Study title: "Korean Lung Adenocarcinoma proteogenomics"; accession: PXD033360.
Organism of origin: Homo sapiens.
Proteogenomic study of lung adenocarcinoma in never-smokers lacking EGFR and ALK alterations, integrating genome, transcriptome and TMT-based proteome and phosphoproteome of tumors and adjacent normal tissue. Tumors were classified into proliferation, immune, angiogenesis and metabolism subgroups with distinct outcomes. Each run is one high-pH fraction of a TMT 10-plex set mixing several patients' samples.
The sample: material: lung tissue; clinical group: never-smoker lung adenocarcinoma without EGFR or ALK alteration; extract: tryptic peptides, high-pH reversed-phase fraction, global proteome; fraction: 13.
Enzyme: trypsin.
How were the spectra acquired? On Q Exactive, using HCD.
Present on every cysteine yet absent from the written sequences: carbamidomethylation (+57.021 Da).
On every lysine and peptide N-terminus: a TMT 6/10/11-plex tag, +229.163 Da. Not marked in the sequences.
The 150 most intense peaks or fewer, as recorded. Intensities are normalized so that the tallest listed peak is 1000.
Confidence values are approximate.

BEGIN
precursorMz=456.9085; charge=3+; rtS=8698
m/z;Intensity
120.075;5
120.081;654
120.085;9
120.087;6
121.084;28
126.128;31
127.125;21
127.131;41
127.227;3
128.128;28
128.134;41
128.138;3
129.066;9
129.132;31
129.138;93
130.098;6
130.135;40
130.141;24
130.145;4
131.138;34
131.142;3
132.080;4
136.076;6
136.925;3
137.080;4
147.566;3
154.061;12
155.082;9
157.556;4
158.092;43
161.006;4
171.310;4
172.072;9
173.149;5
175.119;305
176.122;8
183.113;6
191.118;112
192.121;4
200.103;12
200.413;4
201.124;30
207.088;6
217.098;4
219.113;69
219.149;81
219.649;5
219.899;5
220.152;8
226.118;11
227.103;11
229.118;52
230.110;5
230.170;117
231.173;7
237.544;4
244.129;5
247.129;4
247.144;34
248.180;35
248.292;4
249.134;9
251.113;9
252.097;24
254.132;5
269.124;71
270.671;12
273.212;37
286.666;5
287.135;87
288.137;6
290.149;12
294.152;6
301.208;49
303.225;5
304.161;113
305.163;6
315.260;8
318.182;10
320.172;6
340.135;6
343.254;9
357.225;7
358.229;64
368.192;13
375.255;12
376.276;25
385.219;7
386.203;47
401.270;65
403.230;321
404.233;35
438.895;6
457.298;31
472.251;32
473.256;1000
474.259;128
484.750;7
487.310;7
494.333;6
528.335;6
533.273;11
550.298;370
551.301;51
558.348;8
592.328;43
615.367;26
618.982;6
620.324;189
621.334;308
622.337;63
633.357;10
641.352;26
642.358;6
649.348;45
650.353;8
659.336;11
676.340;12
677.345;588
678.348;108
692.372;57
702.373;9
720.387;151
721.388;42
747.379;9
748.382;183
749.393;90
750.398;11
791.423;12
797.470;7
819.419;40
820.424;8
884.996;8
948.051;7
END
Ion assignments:
120.081,imm(F)
121.084,imm(F) iso1
126.128,reporter
127.125,reporter
127.131,reporter
128.128,reporter
128.134,reporter
128.138,reporter
129.066,int. GA
129.132,reporter
129.138,reporter
130.135,reporter
130.141,reporter
130.145,reporter
131.138,reporter
131.142,reporter
158.092,y1-NH3
175.119,y1
176.122,y1 iso1
191.118,int. AF-CO
192.121,int. AF-CO iso1
200.103,int. GAA
201.124,int. VE-CO
219.113,int. AF
219.149,int. FV-CO
220.152,int. FV-CO iso1
229.118,int. VE
230.170,cleaved tag
231.173,cleaved tag iso1
247.144,int. FV
273.212,a1
287.135,y2-NH3
288.137,y2-NH3 iso1
290.149,int. AAF
301.208,b1
304.161,y2
305.163,y2 iso1
318.182,int. AFV
358.229,b2
385.219,y3-H2O
386.203,y3-NH3
403.230,y3
404.233,y3 iso1
473.256,b3
474.259,b3 iso1
533.273,y4-NH3
550.298,y4
551.301,y4 iso1
592.328,a4
620.324,b4
621.334,y5
622.337,y5 iso1
649.348,a5
650.353,a5 iso1
659.336,b5-H2O
677.345,b5
678.348,b5 iso1
692.372,y6
720.387,a6
721.388,a6 iso1
748.382,b6
749.393,b6 iso1
750.398,b6 iso2
791.423,a7
819.419,b7
820.424,b7 iso1
Top hit: AGDFGAAFVER (very strong)
Mods: only the fixed ones
Molecular formula: C59[13C]4H94N15[15N]O18
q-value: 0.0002